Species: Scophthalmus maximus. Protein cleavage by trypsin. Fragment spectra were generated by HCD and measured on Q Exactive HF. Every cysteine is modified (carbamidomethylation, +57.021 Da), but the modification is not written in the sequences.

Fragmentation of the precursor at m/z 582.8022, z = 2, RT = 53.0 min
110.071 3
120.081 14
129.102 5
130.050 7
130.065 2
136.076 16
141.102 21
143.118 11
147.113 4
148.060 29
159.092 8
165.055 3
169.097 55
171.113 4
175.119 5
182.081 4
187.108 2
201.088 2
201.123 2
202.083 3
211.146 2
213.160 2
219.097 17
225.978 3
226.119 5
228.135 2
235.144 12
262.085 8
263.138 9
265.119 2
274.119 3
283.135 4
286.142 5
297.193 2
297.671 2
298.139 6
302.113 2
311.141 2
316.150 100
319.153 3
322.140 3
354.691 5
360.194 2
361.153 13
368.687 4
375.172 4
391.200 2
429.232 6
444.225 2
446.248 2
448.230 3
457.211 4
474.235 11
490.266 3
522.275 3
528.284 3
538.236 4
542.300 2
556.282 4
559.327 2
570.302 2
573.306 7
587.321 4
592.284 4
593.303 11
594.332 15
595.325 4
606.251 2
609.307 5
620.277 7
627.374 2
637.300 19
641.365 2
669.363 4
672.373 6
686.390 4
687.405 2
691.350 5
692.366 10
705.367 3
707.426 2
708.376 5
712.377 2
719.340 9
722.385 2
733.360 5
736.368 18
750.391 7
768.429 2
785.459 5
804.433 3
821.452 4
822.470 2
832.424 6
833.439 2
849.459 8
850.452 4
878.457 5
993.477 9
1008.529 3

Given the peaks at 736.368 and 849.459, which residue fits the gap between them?
Delta = 113.091; match: leucine or isoleucine (L/I) (residue mass 113.084).

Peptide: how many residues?
It contains 10 residues.

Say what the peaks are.
  130.050 y1-18
  136.076 Imm-Y
  148.060 y1
  201.088 y2-18
  219.097 y2
  235.144 a2
  263.138 b2
  298.139 y3-18
  316.150 y3
  360.194 internal M(+15.99)VL
  361.153 internal NM(+15.99)V
  375.172 internal LNM(+15.99)
  391.200 internal YLN
  429.232 y4
  474.235 internal LNM(+15.99)V
  490.266 b4
  609.307 a5
  620.277 b5-17
  637.300 b5
  672.373 b6-64
  708.376 a6
  719.340 b6-17
  736.368 b6
  785.459 b7-64
  821.452 a7
  832.424 b7-17
  849.459 b7

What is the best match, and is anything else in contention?
VYLNM(+15.99)VLPAE, almost certain, 99%

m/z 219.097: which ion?
m/z 219.097: y2, the last 2 residues (AE), charge 1+.